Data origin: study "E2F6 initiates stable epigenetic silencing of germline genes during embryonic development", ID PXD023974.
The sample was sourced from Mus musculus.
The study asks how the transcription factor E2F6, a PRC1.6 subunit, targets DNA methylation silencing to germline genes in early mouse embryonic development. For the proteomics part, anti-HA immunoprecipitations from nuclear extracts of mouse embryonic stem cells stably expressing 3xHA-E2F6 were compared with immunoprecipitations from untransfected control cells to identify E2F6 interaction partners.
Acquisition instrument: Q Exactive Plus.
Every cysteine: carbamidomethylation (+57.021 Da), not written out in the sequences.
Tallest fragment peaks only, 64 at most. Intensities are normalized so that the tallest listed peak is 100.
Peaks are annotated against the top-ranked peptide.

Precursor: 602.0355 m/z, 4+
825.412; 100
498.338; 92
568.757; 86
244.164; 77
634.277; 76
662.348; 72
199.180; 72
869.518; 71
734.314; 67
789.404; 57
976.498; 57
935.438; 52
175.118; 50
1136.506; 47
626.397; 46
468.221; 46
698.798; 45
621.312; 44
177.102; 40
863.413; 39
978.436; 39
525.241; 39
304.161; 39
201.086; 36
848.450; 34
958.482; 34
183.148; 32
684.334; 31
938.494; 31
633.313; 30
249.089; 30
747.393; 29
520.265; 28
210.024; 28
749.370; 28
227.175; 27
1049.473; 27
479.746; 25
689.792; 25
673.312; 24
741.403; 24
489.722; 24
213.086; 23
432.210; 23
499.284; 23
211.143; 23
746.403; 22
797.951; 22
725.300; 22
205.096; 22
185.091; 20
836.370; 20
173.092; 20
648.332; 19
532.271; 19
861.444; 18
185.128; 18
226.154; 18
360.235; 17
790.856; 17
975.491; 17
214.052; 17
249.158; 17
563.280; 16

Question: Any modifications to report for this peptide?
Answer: The answer is no.

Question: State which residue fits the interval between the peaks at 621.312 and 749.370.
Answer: The residue matching the gap of 128.058 is glutamine (Q), residue mass 128.059.

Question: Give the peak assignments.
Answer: [(175.12, "y1 +R"), (360.24, "y3 +GK"), (520.27, "y4 +C"), (621.31, "y5 +T"), (749.37, "y6 +Q"), (863.41, "y7 +N"), (432.21, "y7 2+"), (978.44, "y8 +D"), (489.72, "y8 2+"), (1049.47, "y9 +A"), (525.24, "y9 2+"), (1136.51, "y10 +S"), (568.76, "y10 2+"), (634.28, "y11 2+ +M"), (698.80, "y12 2+ +E"), (734.31, "y13 2+ +A"), (790.86, "y14 2+ +L"), (563.28, "b5"), (662.35, "b6 +V"), (825.41, "b7 +Y"), (938.49, "b8 +L"), (689.79, "y12-H2O 2+"), (173.09, "internal AE-CO"), (177.10, "internal GF-CO"), (185.13, "internal LA"), (201.09, "internal AE"), (205.10, "internal GF")]

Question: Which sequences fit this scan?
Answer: TKGFEVYLAEMSADNQTCGKR (prob. 99%)

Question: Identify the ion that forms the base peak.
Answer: The peak at m/z 825.412 is assigned to b7, which represents the first 7 residues (TKGFEVY), charge 1+.

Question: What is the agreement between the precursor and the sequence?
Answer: Using the theoretical m/z of 602.0361, one obtains an error of -0.9 ppm.